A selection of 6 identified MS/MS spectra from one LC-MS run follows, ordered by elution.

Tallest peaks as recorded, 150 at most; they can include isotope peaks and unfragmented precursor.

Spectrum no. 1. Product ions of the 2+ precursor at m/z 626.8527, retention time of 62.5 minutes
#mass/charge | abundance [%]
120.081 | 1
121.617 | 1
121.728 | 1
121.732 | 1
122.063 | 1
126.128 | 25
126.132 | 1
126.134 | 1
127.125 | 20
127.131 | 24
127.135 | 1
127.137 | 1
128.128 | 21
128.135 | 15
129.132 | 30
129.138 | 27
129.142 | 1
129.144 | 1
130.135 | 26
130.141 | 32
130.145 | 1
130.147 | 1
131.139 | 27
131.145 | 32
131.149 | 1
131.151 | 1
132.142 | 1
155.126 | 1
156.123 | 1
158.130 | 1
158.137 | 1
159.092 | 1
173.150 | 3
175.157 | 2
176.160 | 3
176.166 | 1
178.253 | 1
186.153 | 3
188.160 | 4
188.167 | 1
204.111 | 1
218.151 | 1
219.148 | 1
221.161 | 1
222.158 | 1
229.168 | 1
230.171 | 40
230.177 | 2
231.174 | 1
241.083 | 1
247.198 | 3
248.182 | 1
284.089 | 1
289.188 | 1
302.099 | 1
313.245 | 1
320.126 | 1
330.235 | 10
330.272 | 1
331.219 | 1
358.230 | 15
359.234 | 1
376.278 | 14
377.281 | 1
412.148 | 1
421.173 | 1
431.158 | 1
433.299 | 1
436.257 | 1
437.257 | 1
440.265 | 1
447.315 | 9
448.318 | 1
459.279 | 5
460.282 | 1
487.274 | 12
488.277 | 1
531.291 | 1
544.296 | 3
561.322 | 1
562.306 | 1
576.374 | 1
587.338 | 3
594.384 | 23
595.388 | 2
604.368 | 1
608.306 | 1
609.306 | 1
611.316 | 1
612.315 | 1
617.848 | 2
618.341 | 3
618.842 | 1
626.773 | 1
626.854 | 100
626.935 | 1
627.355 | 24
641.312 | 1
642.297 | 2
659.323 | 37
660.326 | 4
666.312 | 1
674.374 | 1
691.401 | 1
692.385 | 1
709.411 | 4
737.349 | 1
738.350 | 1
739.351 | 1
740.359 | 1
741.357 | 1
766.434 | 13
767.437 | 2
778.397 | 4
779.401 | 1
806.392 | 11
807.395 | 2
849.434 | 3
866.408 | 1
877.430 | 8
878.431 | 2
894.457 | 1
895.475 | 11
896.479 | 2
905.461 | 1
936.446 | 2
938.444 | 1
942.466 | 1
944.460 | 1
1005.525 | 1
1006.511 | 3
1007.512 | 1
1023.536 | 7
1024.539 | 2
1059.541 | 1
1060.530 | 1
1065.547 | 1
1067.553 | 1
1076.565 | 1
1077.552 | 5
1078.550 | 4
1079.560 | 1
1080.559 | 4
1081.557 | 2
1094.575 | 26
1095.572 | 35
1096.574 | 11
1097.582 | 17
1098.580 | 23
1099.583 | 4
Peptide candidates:
- [+229.1629]-QEGDFAK[+229.1629] | 0.99
Matched intensity: 76%
Bonds covered: 6 of 6
Fragment ions: y1 (376.278), y2 (447.315), y3 (594.384), y4 (709.411), y5 (766.434), y6 (895.475), b1 (358.230), b2 (487.274), b3 (544.296), b4 (659.323), b5 (806.392), b6 (877.430), y3-H2O (576.374), y4-H2O (691.401), y4-NH3 (692.385), b4-H2O (641.312), b4-NH3 (642.297), a1 (330.235), a2 (459.279), a5 (778.397), a6 (849.434), parent-H2O 2+ (617.848), parent-NH3 2+ (618.341), parent 2+ (626.854), EGD-H2O internal (284.089), EGD internal (302.099), GDF internal (320.126), imm F (120.081), intact tag (230.171), reporter ion (126.128), reporter ion (126.132), reporter ion (126.134), reporter ion (127.125), reporter ion (127.131), reporter ion (127.135), reporter ion (127.137), reporter ion (128.128), reporter ion (128.135), reporter ion (129.132), reporter ion (129.138), reporter ion (129.142), reporter ion (129.144), reporter ion (130.135), reporter ion (130.141), reporter ion (130.145), reporter ion (130.147), reporter ion (131.139), reporter ion (131.145), reporter ion (131.149), reporter ion (131.151), intact tag iso1 (231.174), b1 iso1 (359.234), y1 iso1 (377.281), y2 iso1 (448.318), a2 iso1 (460.282), b2 iso1 (488.277), y3 iso1 (595.388), parent-NH3 2+ iso1 (618.842), parent 2+ iso1 (627.355), b4 iso1 (660.326), y5 iso1 (767.437), a5 iso1 (779.401), b5 iso1 (807.395), b6 iso1 (878.431), y6 iso1 (896.479)

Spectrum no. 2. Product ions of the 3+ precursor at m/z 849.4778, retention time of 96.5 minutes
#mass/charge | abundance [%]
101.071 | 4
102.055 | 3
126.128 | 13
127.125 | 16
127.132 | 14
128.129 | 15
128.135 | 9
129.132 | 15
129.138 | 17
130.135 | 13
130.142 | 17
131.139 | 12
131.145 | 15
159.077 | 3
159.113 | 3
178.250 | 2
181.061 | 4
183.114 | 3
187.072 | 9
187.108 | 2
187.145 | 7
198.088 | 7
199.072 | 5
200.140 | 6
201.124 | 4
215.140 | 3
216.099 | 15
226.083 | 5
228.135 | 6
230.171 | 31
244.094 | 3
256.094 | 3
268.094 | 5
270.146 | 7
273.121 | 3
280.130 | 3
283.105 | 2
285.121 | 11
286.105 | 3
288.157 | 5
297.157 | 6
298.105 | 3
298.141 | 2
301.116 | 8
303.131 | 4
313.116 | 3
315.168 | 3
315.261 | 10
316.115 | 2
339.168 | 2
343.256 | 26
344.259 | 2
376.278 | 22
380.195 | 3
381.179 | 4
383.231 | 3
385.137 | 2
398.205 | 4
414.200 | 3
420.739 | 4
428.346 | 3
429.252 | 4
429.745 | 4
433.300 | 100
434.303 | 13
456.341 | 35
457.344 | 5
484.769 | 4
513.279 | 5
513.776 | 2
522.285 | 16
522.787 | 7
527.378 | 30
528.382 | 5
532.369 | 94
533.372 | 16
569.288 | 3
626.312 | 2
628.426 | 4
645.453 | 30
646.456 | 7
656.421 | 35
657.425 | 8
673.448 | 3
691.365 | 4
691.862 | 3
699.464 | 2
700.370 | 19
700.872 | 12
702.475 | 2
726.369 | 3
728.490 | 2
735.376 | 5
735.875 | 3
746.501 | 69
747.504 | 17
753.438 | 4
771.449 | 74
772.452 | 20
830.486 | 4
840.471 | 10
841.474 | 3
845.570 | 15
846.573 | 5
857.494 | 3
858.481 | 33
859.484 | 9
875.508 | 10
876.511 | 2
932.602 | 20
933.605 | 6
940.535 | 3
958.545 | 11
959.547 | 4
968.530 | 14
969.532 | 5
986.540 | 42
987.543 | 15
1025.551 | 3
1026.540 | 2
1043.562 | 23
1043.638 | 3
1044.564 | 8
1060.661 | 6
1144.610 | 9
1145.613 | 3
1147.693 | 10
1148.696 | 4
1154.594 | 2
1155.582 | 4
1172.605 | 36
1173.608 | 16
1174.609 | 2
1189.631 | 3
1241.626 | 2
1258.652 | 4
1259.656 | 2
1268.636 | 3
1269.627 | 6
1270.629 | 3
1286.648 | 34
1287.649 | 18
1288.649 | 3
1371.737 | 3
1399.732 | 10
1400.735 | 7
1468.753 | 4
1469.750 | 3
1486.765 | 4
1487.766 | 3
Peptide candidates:
- [+229.1629]-IIAEDSQGENLSQSVTIVGK[+229.1629] | 0.99
Matched intensity: 89%
Bonds covered: 19 of 19
Fragment ions: y1 (376.278), y2 (433.300), y3 (532.369), y4 (645.453), y5 (746.501), y6 (845.570), y7 (932.602), y8 (1060.661), y9 (1147.693), b1 (343.256), b2 (456.341), b3 (527.378), b4 (656.421), b5 (771.449), b6 (858.481), b7 (986.540), b8 (1043.562), b9 (1172.605), b10 (1286.648), b11 (1399.732), b12 (1486.765), y4-NH3 (628.426), y5-H2O (728.490), y8-NH3 (1043.638), b5-H2O (753.438), b6-H2O (840.471), b7-H2O (968.530), b8-H2O (1025.551), b8-NH3 (1026.540), b9-H2O (1154.594), b9-NH3 (1155.582), b10-H2O (1268.636), b10-NH3 (1269.627), b12-H2O (1468.753), a1 (315.261), a2 (428.346), a6 (830.486), a7 (958.545), a9 (1144.610), a10 (1258.652), a11 (1371.737), GE-CO internal (159.077), SV-CO internal (159.113), LS-H2O internal (183.114), GE internal (187.072), SV internal (187.108), TI-CO internal (187.145), SQ-H2O internal (198.088), NL-CO internal (200.140), LS internal (201.124), TI internal (215.140), SQ internal (216.099), EN-H2O internal (226.083), NL internal (228.135), EN internal (244.094), SVT-H2O internal (270.146), SQG internal (273.121), GEN-H2O internal (283.105), SQS-H2O internal (285.121), SVT internal (288.157), NLS-H2O internal (297.157), AED-H2O internal (298.105), GEN internal (301.116), SQS internal (303.131), NLS internal (315.168), AED internal (316.115), GENL internal (414.200), imm Q (101.071), imm E (102.055), intact tag (230.171), reporter ion (126.128), reporter ion (127.125), reporter ion (127.132), reporter ion (128.129), reporter ion (128.135), reporter ion (129.132), reporter ion (129.138), reporter ion (130.135), reporter ion (130.142), reporter ion (131.139), reporter ion (131.145), b1 iso1 (344.259), y2 iso1 (434.303), b2 iso1 (457.344), b3 iso1 (528.382), y3 iso1 (533.372), y4 iso1 (646.456), b4 iso1 (657.425), y5 iso1 (747.504), b5 iso1 (772.452), b6-H2O iso1 (841.474), y6 iso1 (846.573), b6 iso1 (859.484), y7 iso1 (933.605), a7 iso1 (959.547), b7-H2O iso1 (969.532), b7 iso1 (987.543), b8 iso1 (1044.564), a9 iso1 (1145.613), y9 iso1 (1148.696), b9 iso1 (1173.608), b9 iso2 (1174.609), a10 iso1 (1259.656), b10-NH3 iso1 (1270.629), b10 iso1 (1287.649), b10 iso2 (1288.649), b11 iso1 (1400.735), b12-H2O iso1 (1469.750), b12 iso1 (1487.766)

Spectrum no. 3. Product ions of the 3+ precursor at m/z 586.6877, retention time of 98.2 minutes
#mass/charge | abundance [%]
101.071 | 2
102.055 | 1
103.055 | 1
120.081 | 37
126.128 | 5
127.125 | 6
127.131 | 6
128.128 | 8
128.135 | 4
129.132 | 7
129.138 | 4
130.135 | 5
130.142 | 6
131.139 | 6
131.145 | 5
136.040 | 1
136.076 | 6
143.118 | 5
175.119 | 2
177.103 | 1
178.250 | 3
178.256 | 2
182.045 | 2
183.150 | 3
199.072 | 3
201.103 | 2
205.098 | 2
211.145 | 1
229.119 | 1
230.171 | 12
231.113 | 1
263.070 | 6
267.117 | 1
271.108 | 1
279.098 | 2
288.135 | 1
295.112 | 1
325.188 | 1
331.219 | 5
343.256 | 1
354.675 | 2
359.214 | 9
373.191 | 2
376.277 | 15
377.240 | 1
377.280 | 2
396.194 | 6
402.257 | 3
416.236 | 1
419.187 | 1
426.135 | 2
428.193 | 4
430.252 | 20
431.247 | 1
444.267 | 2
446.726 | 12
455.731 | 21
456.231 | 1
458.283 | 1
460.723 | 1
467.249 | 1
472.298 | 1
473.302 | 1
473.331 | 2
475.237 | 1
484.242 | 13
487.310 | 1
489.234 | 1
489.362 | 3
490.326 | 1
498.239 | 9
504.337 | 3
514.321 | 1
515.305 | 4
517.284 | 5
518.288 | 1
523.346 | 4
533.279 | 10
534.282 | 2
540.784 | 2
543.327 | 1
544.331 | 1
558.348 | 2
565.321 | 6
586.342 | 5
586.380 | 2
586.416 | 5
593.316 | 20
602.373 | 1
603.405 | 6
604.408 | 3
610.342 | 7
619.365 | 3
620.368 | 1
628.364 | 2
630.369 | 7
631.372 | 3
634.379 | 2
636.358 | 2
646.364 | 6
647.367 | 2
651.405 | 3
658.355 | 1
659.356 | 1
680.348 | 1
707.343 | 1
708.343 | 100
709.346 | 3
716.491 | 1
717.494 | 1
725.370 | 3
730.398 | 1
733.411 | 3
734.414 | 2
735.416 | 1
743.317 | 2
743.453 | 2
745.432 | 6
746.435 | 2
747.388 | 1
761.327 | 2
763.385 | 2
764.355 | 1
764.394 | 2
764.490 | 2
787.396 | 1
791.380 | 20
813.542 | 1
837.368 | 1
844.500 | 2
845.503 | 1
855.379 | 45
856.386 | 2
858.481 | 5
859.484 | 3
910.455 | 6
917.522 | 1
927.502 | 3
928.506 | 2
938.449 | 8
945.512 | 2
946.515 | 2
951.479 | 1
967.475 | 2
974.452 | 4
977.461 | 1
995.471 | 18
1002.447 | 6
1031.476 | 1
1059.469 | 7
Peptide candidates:
- [+229.1629]-TGELLDSPINIK[+229.1629] | 0.90
Matched intensity: 21%
Bonds covered: 10 of 11
Fragment ions: y1 (376.277), y2 (489.362), y3 (603.405), y4 (716.491), y5 (813.542), b1 (331.219), b3 (517.284), b4 (630.369), b5 (743.453), b6 (858.481), b7 (945.512), b7-H2O (927.502), a4 (602.373), a7 (917.522), imm E (102.055), intact tag (230.171), reporter ion (126.128), reporter ion (127.125), reporter ion (127.131), reporter ion (128.128), reporter ion (128.135), reporter ion (129.132), reporter ion (129.138), reporter ion (130.135), reporter ion (130.142), reporter ion (131.139), reporter ion (131.145), y1 iso1 (377.280), b3 iso1 (518.288), y3 iso1 (604.408), b4 iso1 (631.372), y4 iso1 (717.494), b6 iso1 (859.484), b7-H2O iso1 (928.506), b7 iso1 (946.515)

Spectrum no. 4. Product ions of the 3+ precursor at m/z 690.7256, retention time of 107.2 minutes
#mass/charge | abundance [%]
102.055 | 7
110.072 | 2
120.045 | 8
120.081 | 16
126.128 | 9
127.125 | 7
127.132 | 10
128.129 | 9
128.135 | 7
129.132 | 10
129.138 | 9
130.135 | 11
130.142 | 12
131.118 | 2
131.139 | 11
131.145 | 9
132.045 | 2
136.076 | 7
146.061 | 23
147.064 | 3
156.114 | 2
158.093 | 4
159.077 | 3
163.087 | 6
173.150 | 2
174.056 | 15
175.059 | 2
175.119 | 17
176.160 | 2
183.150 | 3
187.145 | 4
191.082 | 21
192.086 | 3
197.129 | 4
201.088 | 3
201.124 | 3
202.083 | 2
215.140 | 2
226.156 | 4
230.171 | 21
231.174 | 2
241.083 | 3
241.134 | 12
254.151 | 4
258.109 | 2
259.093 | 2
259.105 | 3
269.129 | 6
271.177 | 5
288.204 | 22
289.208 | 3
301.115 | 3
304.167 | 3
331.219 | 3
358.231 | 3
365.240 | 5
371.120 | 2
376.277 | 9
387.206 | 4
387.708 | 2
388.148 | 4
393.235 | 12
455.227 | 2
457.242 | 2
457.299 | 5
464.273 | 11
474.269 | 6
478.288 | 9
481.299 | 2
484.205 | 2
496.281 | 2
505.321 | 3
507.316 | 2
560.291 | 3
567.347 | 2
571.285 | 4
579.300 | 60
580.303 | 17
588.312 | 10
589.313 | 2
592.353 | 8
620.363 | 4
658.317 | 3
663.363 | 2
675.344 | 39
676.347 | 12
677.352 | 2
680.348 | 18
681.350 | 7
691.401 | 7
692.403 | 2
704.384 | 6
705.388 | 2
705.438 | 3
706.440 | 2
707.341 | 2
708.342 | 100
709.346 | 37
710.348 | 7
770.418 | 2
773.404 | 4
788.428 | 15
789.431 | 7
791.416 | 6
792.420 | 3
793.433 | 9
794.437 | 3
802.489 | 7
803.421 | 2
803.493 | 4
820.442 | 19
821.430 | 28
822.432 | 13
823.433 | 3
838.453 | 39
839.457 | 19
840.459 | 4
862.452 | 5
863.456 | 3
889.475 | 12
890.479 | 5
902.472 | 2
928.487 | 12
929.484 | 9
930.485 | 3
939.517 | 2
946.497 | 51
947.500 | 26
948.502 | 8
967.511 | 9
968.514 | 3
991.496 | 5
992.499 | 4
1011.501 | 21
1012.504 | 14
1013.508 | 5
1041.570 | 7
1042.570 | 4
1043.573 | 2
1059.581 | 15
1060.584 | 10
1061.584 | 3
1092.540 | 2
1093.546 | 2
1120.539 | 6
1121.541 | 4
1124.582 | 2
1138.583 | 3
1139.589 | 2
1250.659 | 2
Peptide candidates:
- [+229.1629]-QVYAEFLTSPLSEK[+229.1629] | 0.90
Matched intensity: 20%
Bonds covered: 10 of 13
Fragment ions: y1 (376.277), y2 (505.321), y3 (592.353), y4 (705.438), y5 (802.489), b1 (358.231), b2 (457.299), b3 (620.363), b5 (820.442), b6 (967.511), y5-NH3 2+ (393.235), b5-NH3 (803.421), b9-H2O (1250.659), a6 (939.517), imm E (102.055), imm F (120.081), imm Y (136.076), intact tag (230.171), reporter ion (126.128), reporter ion (127.125), reporter ion (127.132), reporter ion (128.129), reporter ion (128.135), reporter ion (129.132), reporter ion (129.138), reporter ion (130.135), reporter ion (130.142), reporter ion (131.139), reporter ion (131.145), intact tag iso1 (231.174), y4 iso1 (706.440), y5 iso1 (803.493), b6 iso1 (968.514)

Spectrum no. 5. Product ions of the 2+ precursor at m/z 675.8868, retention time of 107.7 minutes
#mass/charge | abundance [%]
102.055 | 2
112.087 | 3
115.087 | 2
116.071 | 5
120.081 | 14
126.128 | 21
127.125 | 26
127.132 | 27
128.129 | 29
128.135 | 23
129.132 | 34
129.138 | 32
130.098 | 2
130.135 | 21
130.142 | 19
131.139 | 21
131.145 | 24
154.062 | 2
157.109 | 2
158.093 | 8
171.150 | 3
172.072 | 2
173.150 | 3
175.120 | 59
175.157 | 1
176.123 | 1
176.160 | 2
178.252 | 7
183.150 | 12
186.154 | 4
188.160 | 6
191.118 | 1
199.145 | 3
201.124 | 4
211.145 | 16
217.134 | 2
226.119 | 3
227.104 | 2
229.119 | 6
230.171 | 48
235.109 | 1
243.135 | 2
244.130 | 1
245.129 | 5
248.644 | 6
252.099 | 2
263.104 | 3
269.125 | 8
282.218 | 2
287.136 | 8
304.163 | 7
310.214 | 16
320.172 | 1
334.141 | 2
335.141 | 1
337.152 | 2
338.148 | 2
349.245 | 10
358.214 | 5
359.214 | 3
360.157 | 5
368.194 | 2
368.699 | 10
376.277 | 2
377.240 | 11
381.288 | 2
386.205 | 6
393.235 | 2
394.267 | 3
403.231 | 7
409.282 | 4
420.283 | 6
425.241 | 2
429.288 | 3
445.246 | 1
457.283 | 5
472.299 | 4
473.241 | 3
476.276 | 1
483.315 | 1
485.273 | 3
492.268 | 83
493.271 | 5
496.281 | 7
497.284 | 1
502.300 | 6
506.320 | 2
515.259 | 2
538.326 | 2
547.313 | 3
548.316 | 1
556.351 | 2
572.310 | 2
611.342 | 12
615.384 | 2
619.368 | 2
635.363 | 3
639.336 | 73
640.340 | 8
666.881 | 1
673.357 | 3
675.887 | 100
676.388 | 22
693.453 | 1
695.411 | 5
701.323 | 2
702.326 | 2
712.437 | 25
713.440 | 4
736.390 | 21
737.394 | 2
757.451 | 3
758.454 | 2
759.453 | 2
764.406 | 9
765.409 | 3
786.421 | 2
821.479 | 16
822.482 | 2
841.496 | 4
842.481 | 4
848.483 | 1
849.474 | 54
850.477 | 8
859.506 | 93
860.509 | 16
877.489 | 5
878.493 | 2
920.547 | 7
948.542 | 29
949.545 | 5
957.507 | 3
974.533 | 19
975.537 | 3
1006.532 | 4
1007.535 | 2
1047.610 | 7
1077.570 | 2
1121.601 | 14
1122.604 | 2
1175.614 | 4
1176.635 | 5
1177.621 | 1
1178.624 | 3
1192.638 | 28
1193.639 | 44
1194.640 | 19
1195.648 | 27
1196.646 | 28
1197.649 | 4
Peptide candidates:
- [+229.1629]-FDFPIVVER | 0.99
Matched intensity: 77%
Bonds covered: 8 of 8
Fragment ions: y1 (175.120), y2 (304.163), y3 (403.231), y4 (502.300), y5 (615.384), y6 (712.437), y7 (859.506), y8 (974.533), b1 (377.240), b2 (492.268), b3 (639.336), b4 (736.390), b5 (849.474), b6 (948.542), b7 (1047.610), y1-H2O (157.109), y1-NH3 (158.093), y2-NH3 (287.136), y3-NH3 (386.205), y4-NH3 (485.273), y6-NH3 (695.411), y7-H2O (841.496), y7-NH3 (842.481), y8-NH3 (957.507), a1 (349.245), a3 (611.342), a5 (821.479), a6 (920.547), parent-H2O 2+ (666.881), parent 2+ (675.887), VV-CO internal (171.150), PI-CO internal (183.150), VV internal (199.145), VE-CO internal (201.124), PI internal (211.145), FP-CO internal (217.134), VE internal (229.119), DF-CO internal (235.109), FP internal (245.129), DF internal (263.104), PIV internal (310.214), FPI internal (358.214), DFP internal (360.157), PIVV internal (409.282), FPIV internal (457.283), DFPI internal (473.241), PIVVE internal (538.326), imm E (102.055), imm R-NH3 (112.087), imm F (120.081), intact tag (230.171), reporter ion (126.128), reporter ion (127.125), reporter ion (127.132), reporter ion (128.129), reporter ion (128.135), reporter ion (129.132), reporter ion (129.138), reporter ion (130.135), reporter ion (130.142), reporter ion (131.139), reporter ion (131.145), y1 iso1 (176.123), b2 iso1 (493.271), b3 iso1 (640.340), parent 2+ iso1 (676.388), y6 iso1 (713.440), b4 iso1 (737.394), a5 iso1 (822.482), b5 iso1 (850.477), y7 iso1 (860.509), b6 iso1 (949.545), y8 iso1 (975.537)

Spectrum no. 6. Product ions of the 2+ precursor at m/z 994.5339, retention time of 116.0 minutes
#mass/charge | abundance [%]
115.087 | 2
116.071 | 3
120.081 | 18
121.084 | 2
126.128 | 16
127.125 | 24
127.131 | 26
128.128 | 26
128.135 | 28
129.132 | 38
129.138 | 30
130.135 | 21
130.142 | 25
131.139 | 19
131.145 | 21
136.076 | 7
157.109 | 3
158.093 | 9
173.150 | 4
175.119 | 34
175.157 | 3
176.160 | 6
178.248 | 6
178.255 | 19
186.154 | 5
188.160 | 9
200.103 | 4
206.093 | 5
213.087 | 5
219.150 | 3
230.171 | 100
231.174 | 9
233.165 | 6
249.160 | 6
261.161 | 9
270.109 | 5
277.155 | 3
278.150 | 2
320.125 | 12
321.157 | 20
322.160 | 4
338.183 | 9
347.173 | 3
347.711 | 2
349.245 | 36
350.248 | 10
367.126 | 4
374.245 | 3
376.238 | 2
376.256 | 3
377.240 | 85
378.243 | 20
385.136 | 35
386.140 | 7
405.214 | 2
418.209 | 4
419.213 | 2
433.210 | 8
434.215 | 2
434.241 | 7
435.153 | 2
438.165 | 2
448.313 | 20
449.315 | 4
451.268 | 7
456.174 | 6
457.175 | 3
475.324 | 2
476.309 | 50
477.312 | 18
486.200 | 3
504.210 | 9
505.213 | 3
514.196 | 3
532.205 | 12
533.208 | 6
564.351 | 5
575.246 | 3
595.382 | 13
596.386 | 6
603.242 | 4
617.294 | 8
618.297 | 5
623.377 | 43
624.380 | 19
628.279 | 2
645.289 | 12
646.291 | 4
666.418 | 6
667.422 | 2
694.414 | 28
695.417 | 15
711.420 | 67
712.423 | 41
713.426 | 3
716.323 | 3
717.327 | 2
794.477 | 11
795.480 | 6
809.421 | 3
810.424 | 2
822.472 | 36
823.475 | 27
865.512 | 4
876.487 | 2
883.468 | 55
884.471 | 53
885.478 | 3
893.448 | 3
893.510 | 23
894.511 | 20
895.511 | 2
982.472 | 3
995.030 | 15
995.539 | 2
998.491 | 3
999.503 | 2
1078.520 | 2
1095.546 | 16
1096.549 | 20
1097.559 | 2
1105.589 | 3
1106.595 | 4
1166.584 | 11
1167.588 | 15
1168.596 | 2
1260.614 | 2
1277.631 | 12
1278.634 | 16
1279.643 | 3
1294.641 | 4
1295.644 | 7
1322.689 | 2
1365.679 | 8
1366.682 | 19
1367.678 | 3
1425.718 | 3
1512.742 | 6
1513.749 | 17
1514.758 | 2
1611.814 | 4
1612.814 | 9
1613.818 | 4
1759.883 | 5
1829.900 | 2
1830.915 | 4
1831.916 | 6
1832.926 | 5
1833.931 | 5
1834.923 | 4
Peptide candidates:
- [+229.1629]-FVFAQAPDGDFIIYR | 0.99
Matched intensity: 86%
Bonds covered: 13 of 14
Fragment ions: y1 (175.119), y2 (338.183), y3 (451.268), y4 (564.351), y5 (711.420), y7 (883.468), y8 (998.491), y9 (1095.546), y10 (1166.584), y11 (1294.641), y12 (1365.679), y13 (1512.742), y14 (1611.814), b1 (377.240), b2 (476.309), b3 (623.377), b4 (694.414), b5 (822.472), b6 (893.510), b8 (1105.589), b10 (1277.631), y1-H2O (157.109), y1-NH3 (158.093), y2-NH3 (321.157), y3-NH3 (434.241), y6-NH3 (809.421), y9-NH3 (1078.520), b6-NH3 (876.487), b10-NH3 (1260.614), a1 (349.245), a2 (448.313), a3 (595.382), a4 (666.418), a5 (794.477), a6 (865.512), AQ internal (200.103), PD internal (213.087), FI-CO internal (233.165), IY-CO internal (249.160), FI internal (261.161), PDG internal (270.109), IY internal (277.155), GDF internal (320.125), FAQ internal (347.173), FII internal (374.245), PDGD internal (385.136), FAQA internal (418.209), GDFI internal (433.210), DGDF internal (435.153), PDGDF internal (532.205), PDGDFI internal (645.289), imm F (120.081), imm Y (136.076), intact tag (230.171), reporter ion (126.128), reporter ion (127.125), reporter ion (127.131), reporter ion (128.128), reporter ion (128.135), reporter ion (129.132), reporter ion (129.138), reporter ion (130.135), reporter ion (130.142), reporter ion (131.139), reporter ion (131.145), imm F iso1 (121.084), intact tag iso1 (231.174), y2-NH3 iso1 (322.160), a1 iso1 (350.248), b1 iso1 (378.243), PDGD internal iso1 (386.140), FAQA internal iso1 (419.213), GDFI internal iso1 (434.215), a2 iso1 (449.315), b2 iso1 (477.312), PDGDF internal iso1 (533.208), a3 iso1 (596.386), b3 iso1 (624.380), PDGDFI internal iso1 (646.291), a4 iso1 (667.422), b4 iso1 (695.417), y5 iso1 (712.423), y5 iso2 (713.426), a5 iso1 (795.480), y6-NH3 iso1 (810.424), b5 iso1 (823.475), y7 iso1 (884.471), y7 iso2 (885.478), b6 iso1 (894.511), b6 iso2 (895.511), y8 iso1 (999.503), y9 iso1 (1096.549), y9 iso2 (1097.559), b8 iso1 (1106.595), y10 iso1 (1167.588), y10 iso2 (1168.596), b10 iso1 (1278.634), b10 iso2 (1279.643)

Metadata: Material from Desulfitobacterium hafniense DCB-2 was analysed. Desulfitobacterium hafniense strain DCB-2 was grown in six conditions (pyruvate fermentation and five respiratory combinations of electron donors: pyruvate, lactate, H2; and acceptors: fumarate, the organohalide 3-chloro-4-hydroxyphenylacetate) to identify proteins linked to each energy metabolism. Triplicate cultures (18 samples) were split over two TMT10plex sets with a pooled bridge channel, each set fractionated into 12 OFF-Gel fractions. Sample details: strain: DCB-2; material: cells; extract: OFF-Gel peptide fraction; fraction: 01. Proteolytic enzyme: trypsin. Instrument: Orbitrap Fusion Lumos; fragmentation: HCD.